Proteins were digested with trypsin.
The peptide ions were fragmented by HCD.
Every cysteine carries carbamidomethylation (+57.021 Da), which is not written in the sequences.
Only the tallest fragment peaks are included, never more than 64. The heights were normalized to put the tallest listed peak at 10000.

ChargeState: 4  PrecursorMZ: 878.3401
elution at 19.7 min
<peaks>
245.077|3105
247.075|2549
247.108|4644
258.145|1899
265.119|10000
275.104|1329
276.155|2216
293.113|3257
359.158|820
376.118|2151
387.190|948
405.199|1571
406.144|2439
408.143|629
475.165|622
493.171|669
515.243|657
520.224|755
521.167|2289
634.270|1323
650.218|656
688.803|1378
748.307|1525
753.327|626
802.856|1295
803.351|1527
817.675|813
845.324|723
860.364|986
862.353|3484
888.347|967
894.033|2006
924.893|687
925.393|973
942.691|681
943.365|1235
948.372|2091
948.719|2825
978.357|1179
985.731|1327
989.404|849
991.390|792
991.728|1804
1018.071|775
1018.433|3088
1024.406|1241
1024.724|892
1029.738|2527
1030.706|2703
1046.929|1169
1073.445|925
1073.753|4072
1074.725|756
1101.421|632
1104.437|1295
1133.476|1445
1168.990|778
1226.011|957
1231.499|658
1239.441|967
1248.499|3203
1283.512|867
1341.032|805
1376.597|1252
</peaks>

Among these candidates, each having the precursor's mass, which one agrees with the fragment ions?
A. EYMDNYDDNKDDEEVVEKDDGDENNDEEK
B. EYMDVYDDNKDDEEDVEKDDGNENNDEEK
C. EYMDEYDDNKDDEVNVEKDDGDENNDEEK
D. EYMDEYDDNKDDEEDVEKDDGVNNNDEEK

D, peptide EYMDEYDDNKDDEEDVEKDDGVNNNDEEK. The b and y ions that match come to 9 for A, 8 for B, 15 for C and 23 for D.

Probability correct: 99%
Explained peaks: y2 +EK at 276.16, y3 +E at 405.20, y4 +D at 520.22, y5 +N at 634.27, y6 +N at 748.31, y7 +N at 862.35, y9 +GV at 1018.43, y10 +D at 1133.48, y11 +D at 1248.50, y12 +K at 1376.60, y12^2 at 688.80, y13^2 +E at 753.33, y14^2 +V at 802.86, y15^2 +D at 860.36, y16^2 +E at 924.89, y17^2 +E at 989.40, y18^2 +D at 1046.93, y19^2 +D at 1104.44, y23^3 at 894.03, y24^3 +Y at 948.37, y25^3 +E at 991.39, y26^3 +D at 1029.74, b2 +EY at 293.11, y2-H2O at 258.15, y3-H2O at 387.19, y7-NH3 at 845.32, b2-H2O at 275.10, b3-H2O at 406.14, b4-H2O at 521.17, b5-H2O at 650.22, a2 at 265.12, DE internal at 245.08, MD internal at 247.08, KDD internal at 359.16, MDE internal at 376.12, DEY internal at 408.14, y14^2 13C at 803.35, y16^2 13C at 925.39, y25^3 13C at 991.73